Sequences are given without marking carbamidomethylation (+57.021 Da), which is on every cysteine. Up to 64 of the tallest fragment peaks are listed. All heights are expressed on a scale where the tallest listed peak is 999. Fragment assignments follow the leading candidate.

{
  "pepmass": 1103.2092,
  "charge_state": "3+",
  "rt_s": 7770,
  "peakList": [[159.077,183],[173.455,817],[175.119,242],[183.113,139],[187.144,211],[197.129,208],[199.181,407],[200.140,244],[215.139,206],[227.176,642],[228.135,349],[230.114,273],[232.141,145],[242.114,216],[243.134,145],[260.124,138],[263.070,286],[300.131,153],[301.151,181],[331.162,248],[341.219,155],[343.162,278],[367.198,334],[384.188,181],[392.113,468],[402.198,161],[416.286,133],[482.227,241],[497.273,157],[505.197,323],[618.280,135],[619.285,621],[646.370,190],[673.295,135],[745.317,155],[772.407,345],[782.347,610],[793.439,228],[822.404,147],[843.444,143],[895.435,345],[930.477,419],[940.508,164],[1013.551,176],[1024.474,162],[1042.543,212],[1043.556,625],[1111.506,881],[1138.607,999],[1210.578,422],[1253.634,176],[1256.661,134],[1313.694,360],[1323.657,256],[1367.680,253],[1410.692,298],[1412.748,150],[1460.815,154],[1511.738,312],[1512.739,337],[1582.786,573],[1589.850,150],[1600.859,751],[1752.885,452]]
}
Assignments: 367.198 (y3); 482.227 (y4); 619.285 (y5); 782.347 (y6); 895.435 (y7); 1024.474 (y8); 1111.506 (y9); 1210.578 (y10); 1323.657 (y11); 1410.692 (y12); 1511.738 (y13); 1582.786 (y14); 1752.885 (y16); 215.139 (b2); 822.404 (b9); 197.129 (b2-H2O); 497.273 (b6-H2O); 187.144 (a2); 230.114 (internal TGA); 242.114 (internal TTG-H2O); 260.124 (internal TTG); 300.131 (internal GNQ); 301.151 (internal TGAA); 331.162 (internal TTGA); 1512.739 (y13 isotope)
Leading candidate: ITTGAASGYASYGNQIGIATSLVSEIYHDGYK
Estimated probability: 90%
Other candidates: none
Mods: none | Chemical formula: C147H223N37O50 | Theoretical neutral mass: 3306.6045 Da | Intensity explained: 41% | Bond coverage: 15 of 31 | Species: Fusobacterium nucleatum | Stretches of unproven order: I1-T2, T3-Y9, A10-I16, G17-I18, G30-K32

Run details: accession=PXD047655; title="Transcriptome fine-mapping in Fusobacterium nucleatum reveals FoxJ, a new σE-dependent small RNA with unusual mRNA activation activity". Species: Fusobacterium nucleatum subsp. nucleatum ATCC 23726. Recorded for this sample: strain: ATCC 23726; material: cells; genome: NZ_CP028109.1. The proteins had been digested by trypsin. Fragmentation by HCD; spectra measured on Orbitrap Fusion.